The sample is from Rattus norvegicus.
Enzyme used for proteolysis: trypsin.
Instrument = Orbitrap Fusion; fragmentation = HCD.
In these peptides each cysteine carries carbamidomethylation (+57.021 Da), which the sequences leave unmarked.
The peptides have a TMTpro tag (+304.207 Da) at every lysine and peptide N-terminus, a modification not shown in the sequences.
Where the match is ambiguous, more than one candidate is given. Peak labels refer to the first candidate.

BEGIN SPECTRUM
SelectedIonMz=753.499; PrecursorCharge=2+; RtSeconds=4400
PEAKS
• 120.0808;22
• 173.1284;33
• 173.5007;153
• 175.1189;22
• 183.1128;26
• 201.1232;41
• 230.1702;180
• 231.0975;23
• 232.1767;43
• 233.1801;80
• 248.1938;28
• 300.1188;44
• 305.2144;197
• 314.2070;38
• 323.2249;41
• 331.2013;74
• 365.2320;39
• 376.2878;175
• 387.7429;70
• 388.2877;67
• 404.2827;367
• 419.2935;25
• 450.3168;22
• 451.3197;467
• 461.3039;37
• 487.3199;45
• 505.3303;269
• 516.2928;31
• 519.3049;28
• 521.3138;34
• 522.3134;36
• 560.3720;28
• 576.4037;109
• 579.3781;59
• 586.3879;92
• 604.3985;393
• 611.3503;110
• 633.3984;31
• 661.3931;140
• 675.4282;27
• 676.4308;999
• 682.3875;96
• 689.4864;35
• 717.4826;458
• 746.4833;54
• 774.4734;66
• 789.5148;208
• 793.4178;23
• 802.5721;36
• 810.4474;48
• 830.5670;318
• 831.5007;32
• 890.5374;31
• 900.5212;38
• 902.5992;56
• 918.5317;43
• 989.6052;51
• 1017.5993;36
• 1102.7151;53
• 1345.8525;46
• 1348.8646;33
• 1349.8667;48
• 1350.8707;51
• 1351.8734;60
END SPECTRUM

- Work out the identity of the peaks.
  y(1) +K 451.3197, y(2) +Q 579.3781, y(3) +P 676.4308, y(4) +L 789.5148, y(5) +I 902.5992, y(7) +TV 1102.7151, b(1) +V 404.2827, b(2) +T 505.3303, b(3) +V 604.3985, b(4) +I 717.4826, b(5) +L 830.5670, b(2)-H2O 487.3199, b(3)-H2O 586.3879, a(1) 376.2878, a(3) 576.4037, a(4) 689.4864, a(5) 802.5721, int(TV-CO) 173.1284, int(TV-H2O) 183.1128, int(TV) 201.1232, int(TVI) 314.2070, intact tag 305.2144

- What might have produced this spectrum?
  1) VTVILPQK (99%)

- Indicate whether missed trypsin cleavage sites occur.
  Count: 0.